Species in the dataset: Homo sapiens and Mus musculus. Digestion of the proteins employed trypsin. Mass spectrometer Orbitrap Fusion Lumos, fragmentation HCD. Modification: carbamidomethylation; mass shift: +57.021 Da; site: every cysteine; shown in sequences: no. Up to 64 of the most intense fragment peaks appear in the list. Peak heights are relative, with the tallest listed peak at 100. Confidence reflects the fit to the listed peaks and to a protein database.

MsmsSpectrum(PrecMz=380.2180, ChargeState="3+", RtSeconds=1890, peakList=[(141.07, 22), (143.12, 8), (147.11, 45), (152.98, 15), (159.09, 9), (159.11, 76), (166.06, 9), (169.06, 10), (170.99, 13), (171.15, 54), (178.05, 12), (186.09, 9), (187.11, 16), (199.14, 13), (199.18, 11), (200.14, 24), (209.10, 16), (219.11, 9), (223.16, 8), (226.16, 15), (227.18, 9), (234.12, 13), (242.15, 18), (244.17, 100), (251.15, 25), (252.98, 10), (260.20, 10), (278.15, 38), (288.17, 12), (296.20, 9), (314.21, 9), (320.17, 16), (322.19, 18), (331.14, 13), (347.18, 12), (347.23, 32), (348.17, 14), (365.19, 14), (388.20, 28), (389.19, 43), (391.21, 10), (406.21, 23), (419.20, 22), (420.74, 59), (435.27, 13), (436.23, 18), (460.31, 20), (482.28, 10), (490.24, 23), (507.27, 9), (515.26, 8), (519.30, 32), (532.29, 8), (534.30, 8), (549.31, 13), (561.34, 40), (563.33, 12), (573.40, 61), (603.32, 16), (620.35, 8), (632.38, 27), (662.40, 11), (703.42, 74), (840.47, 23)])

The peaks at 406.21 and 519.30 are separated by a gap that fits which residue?
The separation is 113.09, consistent with leucine or isoleucine (L/I) at residue mass 113.08.

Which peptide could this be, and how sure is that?
ANLHALIQMK (confidence 0.99)

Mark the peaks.
y1 at 147.11 | b2-NH3 at 169.06 | b2 at 186.09 | y2 at 278.15 | internal LHA at 322.19 | internal NLH at 365.19 | y3-H2O at 388.20 | y3-NH3 at 389.19 | y3 at 406.21 | b4-NH3 at 419.20 | y7 2+ at 420.74 | internal LHAL at 435.27 | b4 at 436.23 | b5-NH3 at 490.24 | b5 at 507.27 | y4 at 519.30 | y9 2+ at 534.30 | b6-NH3 at 603.32 | b6 at 620.35 | y5 at 632.38 | y6 at 703.42 | y7 at 840.47

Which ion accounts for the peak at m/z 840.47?
m/z 840.47: y7, the last 7 residues (HALIQMK), charge 1+.

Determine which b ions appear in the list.
b2, b4, b5 and b6.

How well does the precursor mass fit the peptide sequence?
The deviation from the calculated m/z of 380.2182 is -0.6 ppm.

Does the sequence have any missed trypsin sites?
No site was missed.